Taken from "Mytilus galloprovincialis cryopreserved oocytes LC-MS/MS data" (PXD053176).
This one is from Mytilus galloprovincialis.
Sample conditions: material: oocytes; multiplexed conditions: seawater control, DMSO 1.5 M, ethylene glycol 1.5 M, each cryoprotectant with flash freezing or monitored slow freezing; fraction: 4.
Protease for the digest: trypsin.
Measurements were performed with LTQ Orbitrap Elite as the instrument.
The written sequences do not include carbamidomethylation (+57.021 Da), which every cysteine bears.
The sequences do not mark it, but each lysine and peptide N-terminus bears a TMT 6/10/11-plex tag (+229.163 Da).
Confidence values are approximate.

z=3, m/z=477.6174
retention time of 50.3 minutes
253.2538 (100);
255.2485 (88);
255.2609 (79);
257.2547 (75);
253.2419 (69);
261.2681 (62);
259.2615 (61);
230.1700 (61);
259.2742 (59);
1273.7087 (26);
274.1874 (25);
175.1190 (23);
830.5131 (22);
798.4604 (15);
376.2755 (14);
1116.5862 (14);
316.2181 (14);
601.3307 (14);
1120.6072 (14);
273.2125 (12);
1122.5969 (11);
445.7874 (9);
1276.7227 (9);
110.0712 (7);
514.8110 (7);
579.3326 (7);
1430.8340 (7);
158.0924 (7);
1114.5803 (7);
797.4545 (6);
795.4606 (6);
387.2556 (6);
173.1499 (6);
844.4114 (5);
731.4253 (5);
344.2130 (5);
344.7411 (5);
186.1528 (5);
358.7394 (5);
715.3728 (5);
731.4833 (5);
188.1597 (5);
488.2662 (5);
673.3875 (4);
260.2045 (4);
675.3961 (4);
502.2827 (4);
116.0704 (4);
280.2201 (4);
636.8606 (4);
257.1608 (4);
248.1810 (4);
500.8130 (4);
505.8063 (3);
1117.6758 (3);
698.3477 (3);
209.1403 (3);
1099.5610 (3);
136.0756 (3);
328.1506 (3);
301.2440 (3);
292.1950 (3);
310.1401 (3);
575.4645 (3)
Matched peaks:
175.1190: y1
274.1874: y2
601.3307: y5
715.3728: y6
844.4114: y7
358.7394: b2^2+
830.5131: b3
514.8110: b5^2+
579.3326: b6^2+
158.0924: y1-NH3
257.1608: y2-NH3
698.3477: y6-NH3
505.8063: b5-H2O^2+
1430.8340: precursor
230.1700: cleaved tag
Call: KENPTEVR 0.90
Mods: only the fixed ones | Chemical formula: C56[13C]8H109N15[15N]2O19 | Matched intensity: 19%